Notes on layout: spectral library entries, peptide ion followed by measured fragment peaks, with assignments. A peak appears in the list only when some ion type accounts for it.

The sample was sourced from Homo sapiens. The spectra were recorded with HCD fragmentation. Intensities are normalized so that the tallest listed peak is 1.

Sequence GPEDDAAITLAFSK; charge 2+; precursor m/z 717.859
(120.08,1.000) (F immonium)
(127.09,0.965) (a2)
(155.08,0.889) (b2)
(666.38,0.384) (y6)
(234.14,0.370) (y2)
(381.21,0.367) (y3)
(284.12,0.361) (b3)
(850.50,0.358) (y8)
(129.10,0.357) (y1-H2O)
(147.11,0.340) (y1)
(452.25,0.325) (y4)
(342.13,0.289) (internal PED)
(779.47,0.287) (y7)
(399.15,0.235) (b4)
(227.10,0.234) (internal PE)
(921.54,0.233) (y9)
(1151.60,0.226) (y11)
(1036.57,0.188) (y10)
(130.09,0.181) (y1-NH3)
(565.33,0.174) (y5)
(102.06,0.171) (E immonium)
(1280.64,0.151) (y12)
(199.11,0.147) (internal PE-CO)
(256.13,0.144) (a3)
(215.14,0.141) (internal IT)
(514.18,0.132) (b5)
(286.18,0.131) (internal AIT)
(235.11,0.107) (internal FS)
(457.16,0.107) (internal PEDD)
(266.11,0.101) (b3-H2O)
(496.17,0.099) (b5-H2O)
(216.13,0.088) (y2-H2O)
(187.07,0.081) (internal DA)
(373.13,0.080) (internal DDAA)
(187.14,0.079) (internal IT-CO)
(689.34,0.076) (y13^2+)
(185.13,0.074) (internal AI)
(157.13,0.070) (internal AI-CO)
(567.20,0.061) (b6-H2O)
(197.13,0.059) (internal IT-H2O)
(656.25,0.057) (b7)
Match confidence: 0.99